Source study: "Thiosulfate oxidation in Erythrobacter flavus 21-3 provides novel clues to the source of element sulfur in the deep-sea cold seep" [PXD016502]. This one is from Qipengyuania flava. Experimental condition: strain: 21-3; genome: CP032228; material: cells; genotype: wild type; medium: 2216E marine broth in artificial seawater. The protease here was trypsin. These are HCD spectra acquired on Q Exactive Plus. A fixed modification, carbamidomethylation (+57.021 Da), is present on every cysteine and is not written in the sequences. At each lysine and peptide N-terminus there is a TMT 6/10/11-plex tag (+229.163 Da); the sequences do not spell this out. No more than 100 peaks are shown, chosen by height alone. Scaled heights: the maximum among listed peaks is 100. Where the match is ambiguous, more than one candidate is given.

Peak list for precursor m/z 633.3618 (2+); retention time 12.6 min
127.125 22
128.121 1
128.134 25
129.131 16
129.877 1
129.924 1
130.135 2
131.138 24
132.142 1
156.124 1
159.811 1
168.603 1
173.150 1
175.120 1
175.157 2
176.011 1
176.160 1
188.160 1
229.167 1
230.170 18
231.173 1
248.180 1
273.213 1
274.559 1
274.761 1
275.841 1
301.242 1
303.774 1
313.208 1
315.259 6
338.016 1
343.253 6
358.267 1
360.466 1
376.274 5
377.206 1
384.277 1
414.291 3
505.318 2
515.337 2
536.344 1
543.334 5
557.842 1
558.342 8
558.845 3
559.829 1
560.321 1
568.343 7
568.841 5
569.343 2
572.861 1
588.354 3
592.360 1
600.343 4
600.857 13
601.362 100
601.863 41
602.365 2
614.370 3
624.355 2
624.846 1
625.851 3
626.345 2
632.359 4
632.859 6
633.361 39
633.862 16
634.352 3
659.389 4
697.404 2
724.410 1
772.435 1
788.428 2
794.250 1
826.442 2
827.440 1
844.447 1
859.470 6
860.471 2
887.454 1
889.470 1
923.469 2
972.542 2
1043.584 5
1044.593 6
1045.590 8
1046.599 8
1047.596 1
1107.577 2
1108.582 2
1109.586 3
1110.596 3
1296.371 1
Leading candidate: IAEAM[Oxidation]EK, probability 45% / LAEAM[Oxidation]EK, probability 45%
Explained peaks, taking the likeliest candidate: tag reporter at 127.13 | tag reporter at 128.13 | tag reporter at 129.13 | tag reporter at 130.14 | tag reporter at 131.14 | tag reporter iso1 at 132.14 | tag ion at 230.17 | tag ion iso1 at 231.17 | a1 at 315.26 | b1 at 343.25 | y1-18 at 358.27 | y1 at 376.27 | b2 at 414.29 | y2 at 505.32 | a3 at 515.34 | b3 at 543.33 | y3-64 at 588.35 | precursor-64(2+) at 601.36 | precursor-64(2+) iso1 at 601.86 | precursor-64(2+) iso2 at 602.37 | b4 at 614.37 | precursor-18(2+) at 624.36 | precursor-17(2+) at 624.85 | precursor(2+) at 633.36 | precursor(2+) iso1 at 633.86 | y4-64 at 659.39 | b5-64 at 697.40 | y6-64 at 859.47 | y6-64 iso1 at 860.47 | y6 at 923.47